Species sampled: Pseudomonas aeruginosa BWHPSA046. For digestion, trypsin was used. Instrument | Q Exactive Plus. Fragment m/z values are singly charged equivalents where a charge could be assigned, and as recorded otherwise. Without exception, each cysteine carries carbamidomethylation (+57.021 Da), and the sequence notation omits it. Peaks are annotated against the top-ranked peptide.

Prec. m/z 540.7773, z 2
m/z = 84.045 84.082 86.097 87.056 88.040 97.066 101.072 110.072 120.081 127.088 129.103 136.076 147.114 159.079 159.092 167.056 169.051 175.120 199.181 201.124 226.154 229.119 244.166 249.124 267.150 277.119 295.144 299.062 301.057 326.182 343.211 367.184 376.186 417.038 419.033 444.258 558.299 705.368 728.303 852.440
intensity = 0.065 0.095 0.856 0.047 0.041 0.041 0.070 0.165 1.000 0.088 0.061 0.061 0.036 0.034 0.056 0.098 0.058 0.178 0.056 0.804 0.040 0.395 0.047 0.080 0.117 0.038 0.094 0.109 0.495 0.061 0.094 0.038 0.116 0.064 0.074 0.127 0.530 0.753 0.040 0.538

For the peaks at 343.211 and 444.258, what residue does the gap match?
The residue mass of threonine (T) is 101.048, which matches the gap of 101.047.

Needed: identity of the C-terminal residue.
That is arginine (R).

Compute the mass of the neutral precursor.
1079.540 Da, where the mass equals 2 times (m/z − 1.00728).

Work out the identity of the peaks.
86.097 [L/I immonium], 87.056 [N immonium], 88.040 [a1], 120.081 [F immonium], 175.120 [y1], 201.124 [a2], 229.119 [b2], 267.150 [internal-FF-CO], 295.144 [internal-FF], 326.182 [y3-NH3], 343.211 [y3], 376.186 [b3], 444.258 [y4], 558.299 [y5], 705.368 [y6], 852.440 [y7]

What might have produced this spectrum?
DLFFNTPAR
Match probability: 99%

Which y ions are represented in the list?
y1, y3, y4, y5, y6 and y7.

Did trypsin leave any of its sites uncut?
No.

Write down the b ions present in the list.
b2 and b3.